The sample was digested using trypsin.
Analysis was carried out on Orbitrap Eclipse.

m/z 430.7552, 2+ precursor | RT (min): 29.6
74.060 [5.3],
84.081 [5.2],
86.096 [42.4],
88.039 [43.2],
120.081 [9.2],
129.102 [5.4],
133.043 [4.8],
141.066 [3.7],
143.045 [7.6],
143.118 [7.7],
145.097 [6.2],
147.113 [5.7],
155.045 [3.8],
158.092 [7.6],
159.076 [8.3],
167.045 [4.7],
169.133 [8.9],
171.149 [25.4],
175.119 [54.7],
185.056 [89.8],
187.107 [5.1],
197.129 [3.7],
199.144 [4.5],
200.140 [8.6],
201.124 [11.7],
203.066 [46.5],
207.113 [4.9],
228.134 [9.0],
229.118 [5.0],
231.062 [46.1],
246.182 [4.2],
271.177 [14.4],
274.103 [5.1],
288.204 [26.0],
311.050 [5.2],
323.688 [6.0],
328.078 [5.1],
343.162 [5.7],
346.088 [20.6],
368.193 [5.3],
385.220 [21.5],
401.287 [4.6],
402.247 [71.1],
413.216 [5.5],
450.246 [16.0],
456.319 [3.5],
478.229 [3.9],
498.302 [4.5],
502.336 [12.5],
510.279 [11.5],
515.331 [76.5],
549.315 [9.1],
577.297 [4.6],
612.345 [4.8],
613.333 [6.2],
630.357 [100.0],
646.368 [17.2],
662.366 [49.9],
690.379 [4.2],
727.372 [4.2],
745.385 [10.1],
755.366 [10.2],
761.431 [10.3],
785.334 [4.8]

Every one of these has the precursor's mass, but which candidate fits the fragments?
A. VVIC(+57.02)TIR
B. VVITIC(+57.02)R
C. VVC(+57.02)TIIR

It is C, VVC(+57.02)TIIR.

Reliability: confident, 99%
Ions assigned: immonium T = 74.060 | immonium L/I = 86.096 | immonium C(cam) = 133.043 | y1-NH3 = 158.092 | a2 = 171.149 | y1 = 175.119 | b2 = 199.144 | y2-NH3 = 271.177 | y2 = 288.204 | y3 = 401.287 | y4 = 502.336 | y5 = 662.366 | y6 = 761.431